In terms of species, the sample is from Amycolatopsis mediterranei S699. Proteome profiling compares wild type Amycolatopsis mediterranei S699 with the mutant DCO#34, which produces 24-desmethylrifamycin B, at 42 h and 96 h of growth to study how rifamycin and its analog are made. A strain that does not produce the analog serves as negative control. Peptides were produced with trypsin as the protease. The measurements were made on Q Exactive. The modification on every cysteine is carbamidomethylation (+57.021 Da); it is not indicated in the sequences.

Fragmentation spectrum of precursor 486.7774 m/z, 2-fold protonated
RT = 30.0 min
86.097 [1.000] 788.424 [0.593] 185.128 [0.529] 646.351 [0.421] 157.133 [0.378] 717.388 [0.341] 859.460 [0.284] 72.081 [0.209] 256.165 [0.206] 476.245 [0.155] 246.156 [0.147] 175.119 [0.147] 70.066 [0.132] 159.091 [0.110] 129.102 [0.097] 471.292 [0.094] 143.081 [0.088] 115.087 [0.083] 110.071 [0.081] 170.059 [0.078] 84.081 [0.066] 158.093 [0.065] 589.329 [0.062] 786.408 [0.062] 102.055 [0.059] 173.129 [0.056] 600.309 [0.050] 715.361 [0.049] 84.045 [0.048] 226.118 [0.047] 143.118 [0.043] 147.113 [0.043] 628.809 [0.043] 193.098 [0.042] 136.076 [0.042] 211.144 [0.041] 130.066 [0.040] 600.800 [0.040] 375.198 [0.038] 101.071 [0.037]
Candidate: IAAAGLTEAR
Chance of being right: 0.99
Explained intensity: 76%; Source protein: NADH-quinone oxidoreductase (RAM_02695, A0A9R0NR27); Location: 335-344
What each peak is:
86.097 [1.000] [imm(L/I)] 788.424 [0.593] [y8] 185.128 [0.529] [b2] 646.351 [0.421] [y6] 157.133 [0.378] [a2] 717.388 [0.341] [y7] 859.460 [0.284] [y9] 72.081 [0.209] [?] 256.165 [0.206] [b3] 476.245 [0.155] [y4] 246.156 [0.147] [y2] 175.119 [0.147] [y1] 70.066 [0.132] [?] 159.091 [0.110] [?] 129.102 [0.097] [?] 471.292 [0.094] [?] 143.081 [0.088] [AA internal] 115.087 [0.083] [AA-CO internal] 110.071 [0.081] [?] 170.059 [0.078] [?] 84.081 [0.066] [?] 158.093 [0.065] [y1-NH3] 589.329 [0.062] [y5] 786.408 [0.062] [?] 102.055 [0.059] [imm(E)] 173.129 [0.056] [?] 600.309 [0.050] [?] 715.361 [0.049] [?] 84.045 [0.048] [imm(E-H2O)] 226.118 [0.047] [?] 143.118 [0.043] [?] 147.113 [0.043] [?] 628.809 [0.043] [?] 193.098 [0.042] [?] 136.076 [0.042] [?] 211.144 [0.041] [?] 130.066 [0.040] [?] 600.800 [0.040] [?] 375.198 [0.038] [y3] 101.071 [0.037] [?]